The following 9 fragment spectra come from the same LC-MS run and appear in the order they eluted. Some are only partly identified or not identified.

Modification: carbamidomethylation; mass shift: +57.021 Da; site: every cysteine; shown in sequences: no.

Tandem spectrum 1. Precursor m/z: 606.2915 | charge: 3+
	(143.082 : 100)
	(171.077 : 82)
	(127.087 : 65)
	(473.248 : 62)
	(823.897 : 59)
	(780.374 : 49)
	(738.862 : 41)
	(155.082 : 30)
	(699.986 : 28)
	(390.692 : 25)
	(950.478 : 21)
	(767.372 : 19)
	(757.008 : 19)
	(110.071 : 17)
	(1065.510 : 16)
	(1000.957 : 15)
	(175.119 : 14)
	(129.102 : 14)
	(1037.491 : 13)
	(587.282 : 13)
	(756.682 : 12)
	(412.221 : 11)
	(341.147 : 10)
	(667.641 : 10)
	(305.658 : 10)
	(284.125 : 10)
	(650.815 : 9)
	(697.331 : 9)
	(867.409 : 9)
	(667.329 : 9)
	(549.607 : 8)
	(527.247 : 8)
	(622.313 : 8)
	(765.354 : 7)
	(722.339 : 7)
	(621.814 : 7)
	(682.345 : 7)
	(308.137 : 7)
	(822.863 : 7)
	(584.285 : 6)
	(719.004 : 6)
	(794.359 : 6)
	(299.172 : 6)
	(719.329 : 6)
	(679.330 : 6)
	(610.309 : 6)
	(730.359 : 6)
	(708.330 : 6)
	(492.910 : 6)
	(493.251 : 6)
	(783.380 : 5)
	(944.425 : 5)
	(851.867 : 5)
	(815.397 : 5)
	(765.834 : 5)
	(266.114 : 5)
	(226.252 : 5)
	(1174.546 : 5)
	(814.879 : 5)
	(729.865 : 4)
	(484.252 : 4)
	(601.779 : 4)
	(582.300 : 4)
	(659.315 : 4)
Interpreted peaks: 175.119 = y1+ | 473.248 = y4+ | 610.309 = y5+ | 305.658 = y5++ | 667.329 = y6+ | 780.374 = y7+ | 390.692 = y7++ | 950.478 = y9+ | 1065.510 = y10+ | 682.345 = y13++ | 738.862 = y14++ | 767.372 = y15++ | 823.897 = y16++ | 587.282 = y17+++ | 171.077 = b2+ | 284.125 = b3+ | 341.147 = b4+ | 1037.491 = b11+ | 729.865 = y14-H2O++ | 730.359 = y14-NH3++ | 814.879 = y16-H2O++ | 815.397 = y16-NH3++ | 266.114 = b3-H2O+ | 143.082 = a2+ | 299.172 = internal-P[Oxidation]GK | 308.137 = internal-P[Oxidation]GH | 412.221 = internal-P[Oxidation]P[Oxidation]GK | 527.247 = internal-P[Oxidation]P[Oxidation]GKD | 110.071 = Imm-H
Leading candidate: GP[Oxidation]P[Oxidation]GP[Oxidation]P[Oxidation]GKDGLP[Oxidation]GHP[Oxidation]GQR
Match confidence: likely, 75%

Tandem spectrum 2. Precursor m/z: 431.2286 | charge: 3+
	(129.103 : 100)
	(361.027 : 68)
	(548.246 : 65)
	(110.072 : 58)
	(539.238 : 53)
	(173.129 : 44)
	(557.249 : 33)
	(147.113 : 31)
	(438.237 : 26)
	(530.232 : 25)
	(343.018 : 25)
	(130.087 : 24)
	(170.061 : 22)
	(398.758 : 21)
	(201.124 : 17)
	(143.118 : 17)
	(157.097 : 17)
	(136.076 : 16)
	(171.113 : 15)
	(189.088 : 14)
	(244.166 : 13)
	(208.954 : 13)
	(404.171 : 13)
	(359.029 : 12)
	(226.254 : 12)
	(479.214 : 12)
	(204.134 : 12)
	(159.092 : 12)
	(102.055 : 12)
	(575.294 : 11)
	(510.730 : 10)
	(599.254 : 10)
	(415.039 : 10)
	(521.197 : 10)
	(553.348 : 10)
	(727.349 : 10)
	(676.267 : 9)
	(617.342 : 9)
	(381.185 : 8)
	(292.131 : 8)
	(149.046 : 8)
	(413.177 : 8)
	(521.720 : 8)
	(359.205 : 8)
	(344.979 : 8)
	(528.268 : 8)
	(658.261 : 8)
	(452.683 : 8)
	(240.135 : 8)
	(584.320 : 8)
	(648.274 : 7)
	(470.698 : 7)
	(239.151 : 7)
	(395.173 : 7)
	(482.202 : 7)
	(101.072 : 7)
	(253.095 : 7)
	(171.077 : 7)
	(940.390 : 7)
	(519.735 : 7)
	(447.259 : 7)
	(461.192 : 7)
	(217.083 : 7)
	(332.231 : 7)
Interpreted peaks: 147.113 = y1+ | 204.134 = y2+ | 332.231 = y3+ | 447.259 = y4+ | 584.320 = y5+ | 359.205 = y9+++ | 217.083 = b2+ | 482.202 = b4+ | 129.103 = y1-H2O+ | 130.087 = y1-NH3+ | 189.088 = a2+ | 101.072 = Imm-Q | 102.055 = Imm-E | 110.072 = Imm-H
Leading candidate: SEHQLLHDKGK
Match confidence: probable, 95%
Elemental formula: C55H90N18O18
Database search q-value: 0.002
Termini: one end was not made by the enzyme

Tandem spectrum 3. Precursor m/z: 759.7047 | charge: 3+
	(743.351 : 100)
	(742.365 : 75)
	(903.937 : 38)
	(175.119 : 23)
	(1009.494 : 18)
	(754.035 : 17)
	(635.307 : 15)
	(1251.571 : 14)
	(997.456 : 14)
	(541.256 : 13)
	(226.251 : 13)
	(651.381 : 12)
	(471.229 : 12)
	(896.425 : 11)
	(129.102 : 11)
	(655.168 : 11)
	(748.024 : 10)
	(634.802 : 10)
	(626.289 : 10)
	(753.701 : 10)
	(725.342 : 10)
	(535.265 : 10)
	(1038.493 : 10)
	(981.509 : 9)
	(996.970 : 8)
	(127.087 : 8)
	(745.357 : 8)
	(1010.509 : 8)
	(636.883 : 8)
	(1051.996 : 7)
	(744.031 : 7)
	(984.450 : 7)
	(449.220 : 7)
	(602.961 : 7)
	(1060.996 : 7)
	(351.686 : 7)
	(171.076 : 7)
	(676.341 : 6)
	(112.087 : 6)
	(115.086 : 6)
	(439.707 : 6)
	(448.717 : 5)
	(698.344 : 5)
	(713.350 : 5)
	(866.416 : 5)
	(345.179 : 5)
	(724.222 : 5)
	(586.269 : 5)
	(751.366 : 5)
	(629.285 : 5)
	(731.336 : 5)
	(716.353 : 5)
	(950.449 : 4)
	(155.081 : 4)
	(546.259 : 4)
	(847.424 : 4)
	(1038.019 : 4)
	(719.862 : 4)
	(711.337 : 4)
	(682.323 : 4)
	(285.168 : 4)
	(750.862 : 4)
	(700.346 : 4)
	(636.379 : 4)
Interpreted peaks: 175.119 = y1+ | 546.259 = y6+ | 351.686 = y7++ | 634.802 = y13++ | 719.862 = y15++ | 847.424 = y18++ | 903.937 = y19++ | 996.970 = y21++ | 285.168 = b3+ | 471.229 = b5+ | 896.425 = b10+ | 448.717 = b10++ | 1009.494 = b11+ | 866.416 = b18++ | 1051.996 = b23++ | 984.450 = y10-NH3+ | 541.256 = y11-NH3++ | 1251.571 = y13-NH3+ | 626.289 = y13-NH3++ | 711.337 = y15-NH3++ | 439.707 = b10-H2O++ | 981.509 = a11+ | 753.701 = precursor-H2O+++ | 754.035 = precursor-NH3+++ | 112.087 = Imm-R-NH3 | 635.307 = y13++ isotope
Leading candidate: GARGEP[Oxidation]GPTGLP[Oxidation]GPP[Oxidation]GERGGP[Oxidation]GSR
Match confidence: unlikely, 35%
Also possible: GARGEP[Oxidation]GPTGLPGP[Oxidation]P[Oxidation]GERGGP[Oxidation]GSR (unlikely, 5%)
Localization is not certain.

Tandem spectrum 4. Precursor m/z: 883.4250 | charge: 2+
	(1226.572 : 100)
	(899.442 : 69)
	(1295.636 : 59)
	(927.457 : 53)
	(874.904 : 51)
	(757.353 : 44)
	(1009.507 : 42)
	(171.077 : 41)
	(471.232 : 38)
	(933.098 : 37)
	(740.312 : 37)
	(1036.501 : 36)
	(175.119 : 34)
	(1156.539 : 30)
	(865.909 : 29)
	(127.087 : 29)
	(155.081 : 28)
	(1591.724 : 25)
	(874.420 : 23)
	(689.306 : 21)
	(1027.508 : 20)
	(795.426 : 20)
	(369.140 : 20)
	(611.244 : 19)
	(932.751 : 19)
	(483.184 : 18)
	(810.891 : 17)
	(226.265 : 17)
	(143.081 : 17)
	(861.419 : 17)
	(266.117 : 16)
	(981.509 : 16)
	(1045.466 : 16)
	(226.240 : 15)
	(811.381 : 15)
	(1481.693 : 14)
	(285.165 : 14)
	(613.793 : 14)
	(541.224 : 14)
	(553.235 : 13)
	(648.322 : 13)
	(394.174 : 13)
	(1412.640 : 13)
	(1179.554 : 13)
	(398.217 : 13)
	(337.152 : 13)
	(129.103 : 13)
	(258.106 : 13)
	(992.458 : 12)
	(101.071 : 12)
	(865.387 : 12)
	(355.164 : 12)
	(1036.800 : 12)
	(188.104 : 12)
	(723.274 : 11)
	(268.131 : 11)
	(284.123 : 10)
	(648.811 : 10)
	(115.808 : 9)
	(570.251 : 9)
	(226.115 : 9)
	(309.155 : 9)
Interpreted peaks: 175.119 = y1+ | 757.353 = y7+ | 927.457 = y9+ | 1295.636 = y13+ | 648.322 = y13++ | 1481.693 = y15+ | 285.165 = b3+ | 471.232 = b5+ | 1009.507 = b11+ | 1179.554 = b13+ | 1591.724 = b17+ | 570.251 = y5-NH3+ | 740.312 = y7-NH3+ | 810.891 = y16-NH3++ | 101.071 = a2+ | 981.509 = a11+ | 874.420 = precursor-H2O++ | 874.904 = precursor-NH3++ | 268.131 = internal-P[Oxidation]GP | 284.123 = internal-P[Oxidation]GP[Oxidation]
Leading candidate: GARGEP[Oxidation]GPTGLP[Oxidation]GP[Oxidation]P[Oxidation]GER
Match confidence: unlikely, 35%

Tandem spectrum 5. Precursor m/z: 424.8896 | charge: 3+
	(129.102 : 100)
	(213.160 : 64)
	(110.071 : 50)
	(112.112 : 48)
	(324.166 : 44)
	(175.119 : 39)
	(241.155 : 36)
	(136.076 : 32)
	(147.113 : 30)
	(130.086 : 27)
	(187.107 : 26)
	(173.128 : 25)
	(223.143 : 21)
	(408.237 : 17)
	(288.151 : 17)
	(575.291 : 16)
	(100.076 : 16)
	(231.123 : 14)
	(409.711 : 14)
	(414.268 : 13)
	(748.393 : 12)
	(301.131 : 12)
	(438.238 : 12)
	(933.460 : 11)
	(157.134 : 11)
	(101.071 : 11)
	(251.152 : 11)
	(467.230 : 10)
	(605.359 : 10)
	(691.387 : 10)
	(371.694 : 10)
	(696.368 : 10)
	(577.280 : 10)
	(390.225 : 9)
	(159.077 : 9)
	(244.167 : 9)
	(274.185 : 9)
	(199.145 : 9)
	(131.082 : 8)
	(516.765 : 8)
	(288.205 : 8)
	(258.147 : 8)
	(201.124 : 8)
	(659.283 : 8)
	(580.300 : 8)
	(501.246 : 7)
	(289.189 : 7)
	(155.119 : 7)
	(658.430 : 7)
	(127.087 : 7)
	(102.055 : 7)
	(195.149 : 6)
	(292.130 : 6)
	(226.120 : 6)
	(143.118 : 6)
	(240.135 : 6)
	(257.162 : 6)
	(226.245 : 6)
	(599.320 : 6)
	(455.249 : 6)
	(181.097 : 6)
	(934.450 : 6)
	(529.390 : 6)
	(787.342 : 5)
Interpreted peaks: 147.113 = y1+ | 438.238 = y3+ | 575.291 = y4+ | 288.151 = y4++ | 409.711 = y6++ | 933.460 = y7+ | 467.230 = y7++ | 516.765 = y8++ | 241.155 = b2+ | 455.249 = b4+ | 129.102 = y1-H2O+ | 130.086 = y1-NH3+ | 257.162 = y2-H2O+ | 258.147 = y2-NH3+ | 223.143 = b2-H2O+ | 112.112 = a1+ | 213.160 = a2+ | 173.128 = internal-TV-CO | 201.124 = internal-TV | 292.130 = internal-YQ | 301.131 = internal-HY | 101.071 = Imm-Q | 110.071 = Imm-H | 136.076 = Imm-Y
Leading candidate: [Delta:H(2)C(2)]-ITVDDKHYQK
Match confidence: likely, 80%

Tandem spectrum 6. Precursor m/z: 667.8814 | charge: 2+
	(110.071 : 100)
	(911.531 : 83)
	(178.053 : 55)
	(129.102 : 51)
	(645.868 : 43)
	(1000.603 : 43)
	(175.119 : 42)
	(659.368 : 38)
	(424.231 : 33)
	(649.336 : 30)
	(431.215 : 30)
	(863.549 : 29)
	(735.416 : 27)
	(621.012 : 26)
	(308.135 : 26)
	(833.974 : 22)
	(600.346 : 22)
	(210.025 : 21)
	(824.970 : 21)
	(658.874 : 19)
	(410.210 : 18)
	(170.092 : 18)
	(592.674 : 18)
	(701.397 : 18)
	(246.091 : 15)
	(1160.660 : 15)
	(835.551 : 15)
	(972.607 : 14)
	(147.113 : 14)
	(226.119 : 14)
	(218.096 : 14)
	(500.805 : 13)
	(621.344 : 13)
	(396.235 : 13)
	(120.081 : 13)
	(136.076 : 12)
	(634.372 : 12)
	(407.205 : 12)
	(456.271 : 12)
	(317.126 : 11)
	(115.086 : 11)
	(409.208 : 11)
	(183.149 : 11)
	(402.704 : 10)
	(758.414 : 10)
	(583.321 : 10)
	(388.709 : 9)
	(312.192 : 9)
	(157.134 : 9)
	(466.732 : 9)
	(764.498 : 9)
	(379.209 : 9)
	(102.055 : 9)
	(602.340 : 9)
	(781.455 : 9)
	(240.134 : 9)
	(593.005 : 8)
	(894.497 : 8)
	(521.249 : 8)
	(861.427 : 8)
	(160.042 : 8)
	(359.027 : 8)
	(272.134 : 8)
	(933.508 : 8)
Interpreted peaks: 175.119 = y1+ | 600.346 = y5+ | 701.397 = y6+ | 911.531 = y8+ | 456.271 = y8++ | 424.231 = b4+ | 634.372 = b6+ | 735.416 = b7+ | 933.508 = b9+ | 1160.660 = b11+ | 272.134 = y2-NH3+ | 583.321 = y5-NH3+ | 894.497 = y8-NH3+ | 308.135 = b3-NH3+ | 407.205 = b4-NH3+ | 396.235 = a4+ | 658.874 = precursor-H2O++ | 659.368 = precursor-NH3++ | 312.192 = internal-PIT
Leading candidate: RN[Ammonia-loss]AVPITPTLNR
Match confidence: unlikely, 35%

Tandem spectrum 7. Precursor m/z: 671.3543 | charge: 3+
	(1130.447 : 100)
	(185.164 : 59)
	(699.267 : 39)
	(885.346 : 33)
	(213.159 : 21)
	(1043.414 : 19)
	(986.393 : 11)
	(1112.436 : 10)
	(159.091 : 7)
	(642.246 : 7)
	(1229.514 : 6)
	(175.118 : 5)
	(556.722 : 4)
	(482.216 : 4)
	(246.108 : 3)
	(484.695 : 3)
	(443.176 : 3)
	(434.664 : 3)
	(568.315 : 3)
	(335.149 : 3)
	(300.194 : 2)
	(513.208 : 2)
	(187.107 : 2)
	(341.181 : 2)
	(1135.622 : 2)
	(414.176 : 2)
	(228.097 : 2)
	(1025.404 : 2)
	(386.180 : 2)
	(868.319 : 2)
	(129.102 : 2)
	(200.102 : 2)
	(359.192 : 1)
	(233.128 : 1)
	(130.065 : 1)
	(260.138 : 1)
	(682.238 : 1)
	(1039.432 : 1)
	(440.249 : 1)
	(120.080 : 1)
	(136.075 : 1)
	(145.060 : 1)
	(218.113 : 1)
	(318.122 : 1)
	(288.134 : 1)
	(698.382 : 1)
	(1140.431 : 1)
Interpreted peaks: 175.118 = y1+ | 1135.622 = y10+ | 568.315 = y10++ | 698.382 = y12++ | 120.080 = Imm-F | 136.075 = Imm-Y
Leading candidate: NNQFLPYPYYAKPAAVR
Match confidence: unlikely, 15%
Also possible: SGPVPSRARVYTDVNTHR (unlikely, 10%)
The evidence is split between these peptides.

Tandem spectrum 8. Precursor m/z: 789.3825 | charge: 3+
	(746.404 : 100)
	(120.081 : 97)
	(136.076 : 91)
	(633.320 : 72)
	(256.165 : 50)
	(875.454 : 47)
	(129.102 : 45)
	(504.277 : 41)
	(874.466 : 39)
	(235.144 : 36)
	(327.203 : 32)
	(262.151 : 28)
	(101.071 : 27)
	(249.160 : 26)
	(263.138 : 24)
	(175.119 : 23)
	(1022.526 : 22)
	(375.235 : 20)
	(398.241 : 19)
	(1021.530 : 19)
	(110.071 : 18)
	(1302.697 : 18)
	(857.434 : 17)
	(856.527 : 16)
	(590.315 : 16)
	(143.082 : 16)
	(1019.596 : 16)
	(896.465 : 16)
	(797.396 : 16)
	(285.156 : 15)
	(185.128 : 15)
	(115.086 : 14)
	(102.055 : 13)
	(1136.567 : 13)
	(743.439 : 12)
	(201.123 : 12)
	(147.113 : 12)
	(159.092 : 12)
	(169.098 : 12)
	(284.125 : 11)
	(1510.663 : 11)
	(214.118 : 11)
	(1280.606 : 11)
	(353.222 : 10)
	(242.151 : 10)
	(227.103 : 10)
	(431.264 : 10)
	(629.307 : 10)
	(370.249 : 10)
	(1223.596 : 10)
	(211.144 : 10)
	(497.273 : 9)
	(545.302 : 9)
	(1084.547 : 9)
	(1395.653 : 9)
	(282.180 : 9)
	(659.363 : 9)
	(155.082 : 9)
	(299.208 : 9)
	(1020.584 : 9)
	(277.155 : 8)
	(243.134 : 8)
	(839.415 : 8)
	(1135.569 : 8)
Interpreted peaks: 175.119 = y1+ | 262.151 = y2+ | 375.235 = y3+ | 504.277 = y4+ | 633.320 = y5+ | 746.404 = y6+ | 874.466 = y7+ | 1021.530 = y8+ | 1136.567 = y9+ | 1223.596 = y10+ | 1280.606 = y11+ | 143.082 = b2+ | 256.165 = b3+ | 327.203 = b4+ | 398.241 = b5+ | 857.434 = y7-NH3+ | 115.086 = a2+ | 299.208 = a4+ | 185.128 = internal-AL | 201.123 = internal-IS | 242.151 = internal-QL | 243.134 = internal-LE | 101.071 = Imm-Q | 102.055 = Imm-E | 120.081 = Imm-F | 1022.526 = y8+ isotope
Leading candidate: AALAAFNAQNNGSN[Deamidated]FQLEEISR
Match confidence: likely, 80%
Also possible: AALAAFNAQNN[Deamidated]GSNFQLEEISR (unlikely, 10%)
Localization is not certain.

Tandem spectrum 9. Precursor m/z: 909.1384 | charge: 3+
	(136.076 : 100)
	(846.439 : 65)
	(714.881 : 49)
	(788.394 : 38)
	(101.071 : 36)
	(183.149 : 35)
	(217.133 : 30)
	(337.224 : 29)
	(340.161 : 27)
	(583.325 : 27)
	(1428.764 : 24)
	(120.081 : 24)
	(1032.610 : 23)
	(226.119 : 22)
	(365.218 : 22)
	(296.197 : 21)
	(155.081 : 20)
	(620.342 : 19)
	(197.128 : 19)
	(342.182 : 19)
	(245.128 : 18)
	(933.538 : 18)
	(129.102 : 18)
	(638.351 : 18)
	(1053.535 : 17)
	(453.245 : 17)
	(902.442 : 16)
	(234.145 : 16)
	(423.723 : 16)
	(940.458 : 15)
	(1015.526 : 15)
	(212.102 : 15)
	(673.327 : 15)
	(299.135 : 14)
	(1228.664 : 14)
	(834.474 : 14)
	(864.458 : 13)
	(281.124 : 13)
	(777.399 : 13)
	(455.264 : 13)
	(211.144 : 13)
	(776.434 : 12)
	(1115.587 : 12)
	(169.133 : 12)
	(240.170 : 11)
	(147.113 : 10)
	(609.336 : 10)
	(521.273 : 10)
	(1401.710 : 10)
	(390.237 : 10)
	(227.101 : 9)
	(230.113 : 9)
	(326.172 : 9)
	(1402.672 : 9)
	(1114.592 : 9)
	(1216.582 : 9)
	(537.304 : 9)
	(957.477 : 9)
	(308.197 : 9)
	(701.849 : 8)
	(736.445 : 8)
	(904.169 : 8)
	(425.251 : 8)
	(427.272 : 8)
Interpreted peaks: 147.113 = y1+ | 788.394 = y6+ | 902.442 = y7+ | 1015.526 = y8+ | 1114.592 = y9+ | 245.128 = b2+ | 777.399 = b6+ | 940.458 = b7+ | 1053.535 = b8+ | 1216.582 = b9+ | 1401.710 = b11+ | 129.102 = y1-H2O+ | 673.327 = y5-H2O+ | 217.133 = a2+ | 101.071 = Imm-Q | 120.081 = Imm-F | 136.076 = Imm-Y | 1115.587 = y9+ isotope
Leading candidate: FPQYLQYLYQGPIVLNPW[Oxidation]DQVK
Match confidence: unlikely, 25%
Also possible: FPQYLQYLYQGPIVLNP[Oxidation]WDQVK (unlikely, 20%)
Localization is not certain.

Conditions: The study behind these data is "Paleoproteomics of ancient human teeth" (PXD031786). Sample species: Homo sapiens. Proteins briefly migrated on SDS-PAGE, excised as a single band, cysteines alkylated, trypsin digested; label-free shotgun LC-MS/MS on an Orbitrap Exploris 480. Digest: trypsin. The spectra were recorded on Orbitrap Exploris 480.